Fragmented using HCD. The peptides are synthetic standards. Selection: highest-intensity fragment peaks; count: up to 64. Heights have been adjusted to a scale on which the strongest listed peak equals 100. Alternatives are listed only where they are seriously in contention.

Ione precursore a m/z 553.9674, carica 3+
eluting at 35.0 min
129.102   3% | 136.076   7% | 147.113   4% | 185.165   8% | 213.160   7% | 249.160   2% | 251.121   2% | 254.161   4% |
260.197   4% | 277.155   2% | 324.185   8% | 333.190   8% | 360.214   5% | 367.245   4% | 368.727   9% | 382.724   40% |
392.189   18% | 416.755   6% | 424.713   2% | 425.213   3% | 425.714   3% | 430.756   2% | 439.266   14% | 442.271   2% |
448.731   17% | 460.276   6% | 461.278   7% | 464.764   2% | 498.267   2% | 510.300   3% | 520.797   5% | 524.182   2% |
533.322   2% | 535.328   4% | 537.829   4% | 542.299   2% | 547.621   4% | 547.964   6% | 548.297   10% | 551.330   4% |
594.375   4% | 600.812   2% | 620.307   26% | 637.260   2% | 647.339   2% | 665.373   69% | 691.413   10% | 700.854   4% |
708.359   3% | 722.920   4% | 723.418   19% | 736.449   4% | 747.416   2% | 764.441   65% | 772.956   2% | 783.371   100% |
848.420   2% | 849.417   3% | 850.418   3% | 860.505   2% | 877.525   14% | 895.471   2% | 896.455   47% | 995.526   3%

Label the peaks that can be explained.
147.113 (y1+ +K); 260.197 (y2+ +I); 460.276 (y4+ +AE); 620.307 (y5+ +C[Carbamidomethyl]); 783.371 (y6+ +Y); 392.189 (y6++); 896.455 (y7+ +L); 448.731 (y7++); 995.526 (y8+ +V); 498.267 (y8++); 254.161 (b2+ +RP); 367.245 (b3+ +L); 551.330 (b5+ +PS); 665.373 (b6+ +N); 333.190 (b6++); 764.441 (b7+ +V); 382.724 (b7++); 877.525 (b8+ +L); 439.266 (b8++); 520.797 (b9++ +Y); 600.812 (b10++ +C[Carbamidomethyl]); 700.854 (b12++ +AE); 129.102 (y1-H2O+); 442.271 (y4-H2O+); 533.322 (b5-H2O+); 324.185 (b6-H2O++); 747.416 (b7-NH3+); 860.505 (b8-NH3+); 430.756 (b8-NH3++); 736.449 (a7+); 547.964 (parent-H2O+++); 548.297 (parent-NH3+++); 185.165 (VL-CO internal); 213.160 (VL internal); 249.160 (LY-CO internal); 277.155 (LY internal); 524.182 (YC[Carbamidomethyl]AE internal); 136.076 (imm(Y))

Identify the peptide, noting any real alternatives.
RPLPSNVLYC[Carbamidomethyl]AEIK (99%)

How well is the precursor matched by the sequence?
Referenced to the computed m/z of 553.9677, the error is -0.6 ppm.

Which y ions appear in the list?
y1, y2, y4, y5, y6, y7 and y8.

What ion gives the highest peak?
What appears at m/z 783.371 is y6+, namely the last 6 residues (YCAEIK), charge 1+.

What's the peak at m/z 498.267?
m/z 498.267 is due to y8++, that is, the last 8 residues (VLYCAEIK), charge 2+.